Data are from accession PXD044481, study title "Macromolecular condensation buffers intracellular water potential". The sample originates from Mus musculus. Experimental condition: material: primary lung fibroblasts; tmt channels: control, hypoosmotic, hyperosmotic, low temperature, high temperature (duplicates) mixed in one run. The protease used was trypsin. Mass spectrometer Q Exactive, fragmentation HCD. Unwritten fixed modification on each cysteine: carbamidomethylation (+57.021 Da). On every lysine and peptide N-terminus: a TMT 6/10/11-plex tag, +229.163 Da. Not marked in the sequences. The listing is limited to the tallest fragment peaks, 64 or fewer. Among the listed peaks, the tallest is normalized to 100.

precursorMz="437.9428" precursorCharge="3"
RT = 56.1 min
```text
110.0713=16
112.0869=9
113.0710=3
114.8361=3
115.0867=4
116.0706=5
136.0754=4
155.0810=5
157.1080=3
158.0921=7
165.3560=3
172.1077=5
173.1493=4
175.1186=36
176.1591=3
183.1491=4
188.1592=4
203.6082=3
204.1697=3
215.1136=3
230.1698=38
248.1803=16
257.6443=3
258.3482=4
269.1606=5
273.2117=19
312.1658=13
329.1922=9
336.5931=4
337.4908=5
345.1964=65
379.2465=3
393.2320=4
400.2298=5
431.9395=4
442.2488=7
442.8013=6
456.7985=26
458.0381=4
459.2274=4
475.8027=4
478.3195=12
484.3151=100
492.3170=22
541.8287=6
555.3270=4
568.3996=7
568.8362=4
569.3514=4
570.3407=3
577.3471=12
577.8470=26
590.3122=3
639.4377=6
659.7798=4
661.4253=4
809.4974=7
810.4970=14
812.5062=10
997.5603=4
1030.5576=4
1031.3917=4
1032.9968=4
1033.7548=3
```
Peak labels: y1 = 175.1186, y3 = 329.1922, y4 = 400.2298, y5²⁺ = 379.2465, y7²⁺ = 484.3151, b1 = 345.1964, b2 = 442.2488, b3 = 555.3270, b4²⁺ = 456.7985, b5²⁺ = 492.3170, b7²⁺ = 569.3514, y1-H2O = 157.1080, y1-NH3 = 158.0921, y2-NH3 = 215.1136, y3-NH3 = 312.1658, y7-NH3²⁺ = 475.8027, precursor-H2O³⁺ = 431.9395, PG internal = 155.0810, PLK internal = 568.3996, PLKA internal = 639.4377, immonium R-NH3 = 112.0869, whole tag = 230.1698
Match: DPLKAPGR, probability 99%
Modified residues: only the fixed ones
Formula: C53[13C]8H104N14[15N]2O15
Calculated monoisotopic mass: 1310.8076 Da
Error: -0.8 ppm
Intensity explained: 59%
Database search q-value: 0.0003
Protein's organism: Mus musculus
Observed mass: 1310.807 Da